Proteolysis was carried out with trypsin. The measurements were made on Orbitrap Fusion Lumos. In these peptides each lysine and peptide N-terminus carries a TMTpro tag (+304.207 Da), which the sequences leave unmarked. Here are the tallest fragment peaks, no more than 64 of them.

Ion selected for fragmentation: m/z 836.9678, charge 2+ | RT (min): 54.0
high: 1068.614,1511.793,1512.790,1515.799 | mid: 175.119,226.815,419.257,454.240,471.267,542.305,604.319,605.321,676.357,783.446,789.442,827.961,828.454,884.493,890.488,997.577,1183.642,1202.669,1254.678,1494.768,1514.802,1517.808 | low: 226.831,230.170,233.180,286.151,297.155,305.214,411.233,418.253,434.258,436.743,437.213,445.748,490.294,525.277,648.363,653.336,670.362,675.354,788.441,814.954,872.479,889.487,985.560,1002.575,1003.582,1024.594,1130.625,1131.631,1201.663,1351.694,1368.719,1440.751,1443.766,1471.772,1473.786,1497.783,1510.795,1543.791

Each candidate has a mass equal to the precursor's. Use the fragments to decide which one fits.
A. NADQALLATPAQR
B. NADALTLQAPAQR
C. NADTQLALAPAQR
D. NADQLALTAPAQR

(B)

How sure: 99%
Annotation: {"175.119": "y1 +R", "471.267": "y4 +PAQ", "542.305": "y5 +A", "670.362": "y6 +Q", "783.446": "y7 +L", "884.493": "y8 +T", "997.577": "y9 +L", "1068.614": "y10 +A", "1183.642": "y11 +D", "1254.678": "y12 +A", "419.257": "b1 +N", "490.294": "b2 +A", "605.321": "b3 +D", "676.357": "b4 +A", "789.442": "b5 +L", "890.488": "b6 +T", "1003.582": "b7 +L", "1131.631": "b8 +Q", "1202.669": "b9 +A", "286.151": "y2-NH3", "454.240": "y4-NH3", "525.277": "y5-NH3", "653.336": "y6-NH3", "872.479": "b6-H2O", "985.560": "b7-H2O", "648.363": "a4", "827.961": "p-H2O²⁺", "828.454": "p-NH3²⁺", "297.155": "internal QAP", "305.214": "whole tag"}